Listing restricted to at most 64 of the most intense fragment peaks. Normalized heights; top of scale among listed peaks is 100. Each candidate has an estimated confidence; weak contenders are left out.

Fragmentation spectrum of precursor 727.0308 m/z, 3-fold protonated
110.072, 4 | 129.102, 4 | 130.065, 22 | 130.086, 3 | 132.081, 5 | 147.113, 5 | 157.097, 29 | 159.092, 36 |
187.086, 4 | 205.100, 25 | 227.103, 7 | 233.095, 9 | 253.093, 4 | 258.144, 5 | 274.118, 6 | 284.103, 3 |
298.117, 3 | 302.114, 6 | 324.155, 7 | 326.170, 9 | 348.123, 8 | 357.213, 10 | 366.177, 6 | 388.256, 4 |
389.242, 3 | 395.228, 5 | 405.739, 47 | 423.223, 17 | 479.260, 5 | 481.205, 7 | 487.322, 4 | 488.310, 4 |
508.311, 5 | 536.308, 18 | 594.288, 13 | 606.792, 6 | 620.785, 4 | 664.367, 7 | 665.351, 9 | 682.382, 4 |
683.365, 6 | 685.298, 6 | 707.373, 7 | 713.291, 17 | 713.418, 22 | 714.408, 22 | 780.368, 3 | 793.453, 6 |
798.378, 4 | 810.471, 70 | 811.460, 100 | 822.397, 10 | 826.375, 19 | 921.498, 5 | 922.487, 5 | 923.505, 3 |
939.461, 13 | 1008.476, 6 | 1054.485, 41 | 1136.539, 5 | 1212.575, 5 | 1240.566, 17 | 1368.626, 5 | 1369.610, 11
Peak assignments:
147.113 → y1 +K
388.256 → y3 +IQ
487.322 → y4 +V
713.418 → y6 +PE
357.213 → y6++
810.471 → y7 +P
405.739 → y7++
233.095 → b2 +TM
348.123 → b3 +D
713.291 → b6 +IDH
826.375 → b7 +I
939.461 → b8 +L
1054.485 → b9 +D
1240.566 → b10 +W
620.785 → b10++
1369.610 → b11 +Q[Deamidated]
129.102 → y1-H2O
130.086 → y1-NH3
258.144 → y2-NH3
921.498 → y8-H2O
922.487 → y8-NH3
1008.476 → b17-NH3++
205.100 → a2
685.298 → a6
798.378 → a7
1212.575 → a10
227.103 → internal Q[Deamidated]P
253.093 → internal DH
274.118 → internal DW-CO
302.114 → internal DW
324.155 → internal Q[Deamidated]PP
326.170 → internal PEV
366.177 → internal IDH
423.223 → internal PPEV
479.260 → internal IDHI
481.205 → internal DIDH
536.308 → internal PPEVI
664.367 → internal PPEVIQ
110.072 → Imm-H
159.092 → Imm-W
Likeliest peptide: TMDIDHILDWQ[Deamidated]PPEVIQK
Probability: 95%
Elemental formula: C98H151N23O31S | Calculated mass: 2178.0667 Da | Share of listed intensity explained: 64% | Bonds covered: 12 of 17 | Protein match: SEC14-like protein 3 (SEC14L3, Q9UDX4) | Species: Homo sapiens | Precursor neutral mass: 2178.071 Da | Stretches of unproven order: T1-M2, I4-H6, P13-E14, I16-Q17

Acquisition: The biological source of the sample is Homo sapiens. The proteins were cleaved with trypsin. Fragmentation was carried out by HCD.